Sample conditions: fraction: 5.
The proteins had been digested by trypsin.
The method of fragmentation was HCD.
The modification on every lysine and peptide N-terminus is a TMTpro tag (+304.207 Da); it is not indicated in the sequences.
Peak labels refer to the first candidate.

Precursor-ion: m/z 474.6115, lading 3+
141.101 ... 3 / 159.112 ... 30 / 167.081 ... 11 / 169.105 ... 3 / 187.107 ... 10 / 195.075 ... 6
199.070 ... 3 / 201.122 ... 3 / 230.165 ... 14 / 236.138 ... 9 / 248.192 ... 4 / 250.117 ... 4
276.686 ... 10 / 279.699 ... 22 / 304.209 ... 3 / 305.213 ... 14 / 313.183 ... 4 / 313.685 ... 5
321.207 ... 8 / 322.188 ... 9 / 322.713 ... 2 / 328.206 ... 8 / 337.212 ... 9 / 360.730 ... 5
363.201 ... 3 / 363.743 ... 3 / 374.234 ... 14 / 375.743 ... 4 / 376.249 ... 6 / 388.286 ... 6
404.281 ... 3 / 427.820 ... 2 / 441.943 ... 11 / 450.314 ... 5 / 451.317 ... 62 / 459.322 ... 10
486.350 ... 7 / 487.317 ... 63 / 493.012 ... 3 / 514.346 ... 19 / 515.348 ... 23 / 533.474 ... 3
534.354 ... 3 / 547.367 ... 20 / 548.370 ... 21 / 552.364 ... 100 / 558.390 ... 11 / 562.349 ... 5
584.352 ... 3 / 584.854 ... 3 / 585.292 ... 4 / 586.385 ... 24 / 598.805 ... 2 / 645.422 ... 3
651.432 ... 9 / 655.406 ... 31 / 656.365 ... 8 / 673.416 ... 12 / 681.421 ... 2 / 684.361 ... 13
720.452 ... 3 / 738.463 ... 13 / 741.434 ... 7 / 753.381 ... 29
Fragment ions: {"int VS-CO": 159.112, "int VS": 187.107, "int VT": 201.122, "y2++": 276.686, "intact tag": 305.213, "y4-H2O++": 360.730, "y1": 451.317, "b2-H3PO4": 487.317, "y2-H2O": 534.354, "y2": 552.364, "b2": 585.292, "b3-H3PO4": 586.385, "y3": 651.432, "a3": 656.365, "b4-H3PO4": 673.416, "b3": 684.361, "y4-H2O": 720.452, "y4": 738.463, "b4-H2O": 753.381}
Candidate peptides: {"S[+79.9663]LVSVTK": "99%"}
PTMs: phosphorylation on S1
Calculated mass: 1420.8188 Da
Precursor error: -4.3 ppm
Explained intensity: 54%
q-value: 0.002
Residues whose order the peaks leave open: S1-L2